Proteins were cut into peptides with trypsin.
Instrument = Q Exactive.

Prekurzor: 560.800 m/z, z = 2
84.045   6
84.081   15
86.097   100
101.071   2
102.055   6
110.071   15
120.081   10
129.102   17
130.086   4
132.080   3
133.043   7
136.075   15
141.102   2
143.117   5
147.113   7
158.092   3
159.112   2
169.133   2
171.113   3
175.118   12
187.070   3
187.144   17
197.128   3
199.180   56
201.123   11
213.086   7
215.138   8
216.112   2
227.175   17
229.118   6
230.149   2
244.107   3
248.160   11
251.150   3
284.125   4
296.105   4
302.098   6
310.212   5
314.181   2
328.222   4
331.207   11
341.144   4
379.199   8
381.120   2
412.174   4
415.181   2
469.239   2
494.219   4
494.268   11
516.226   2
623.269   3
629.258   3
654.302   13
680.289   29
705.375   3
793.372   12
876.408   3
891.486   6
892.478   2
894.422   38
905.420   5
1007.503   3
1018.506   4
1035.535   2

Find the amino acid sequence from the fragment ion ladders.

From precursor m/z 560.800 and charge 2+, the neutral mass comes to 1119.585 Da.

Starting from water plus a proton (19.018), the y series reads from the C-terminus:
y1 147.113: +128.095 = K
y2 248.160: +101.047 = T
y3 379.199: +131.039 = M
y5 623.269: +244.070 = a gap, perhaps D + E, or M(+15.99) + P
y6 680.289: +57.020 = G
y7 793.372: +113.083 = L/I
y8 894.422: +101.050 = T
y9 1007.503: +113.081 = L/I
Spacing between the final y ion and MH+: 113.09 = L/I

The b series goes from the N-terminus, and its starting value is a proton (1.007):
b2 227.175: +226.168 = a mass that would fit L/I + L/I
b3 328.222: +101.047 = T

Reading, N- to C-terminus: LLTLG<gap 244.070>MTK (unresolved stretches are given as masses). Read L as L or I.

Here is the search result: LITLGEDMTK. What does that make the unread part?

The gap of 244.070 is ED, calculated 244.070.
Its calculated mass is 1119.585 Da, and the precursor gives 1119.585.

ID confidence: confident, 99%
Ion assignments: 147.113 = y1, 248.160 = y2, 379.199 = y3, 623.269 = y5, 680.289 = y6, 793.372 = y7, 894.422 = y8, 1007.503 = y9, 227.175 = b2, 328.222 = b3, 129.102 = y1-H2O, 130.086 = y1-NH3, 230.149 = y2-H2O, 876.408 = y8-H2O, 310.212 = b3-H2O, 199.180 = a2, 143.117 = internal LG-CO, 171.113 = internal LG, 187.070 = internal GE, 187.144 = internal IT-CO, 197.128 = internal IT-H2O, 215.138 = internal IT, 302.098 = internal GED, 415.181 = internal LGED, 84.045 = E-H2O immonium, 84.081 = K-NH3 immonium, 86.097 = L/I immonium, 102.055 = E immonium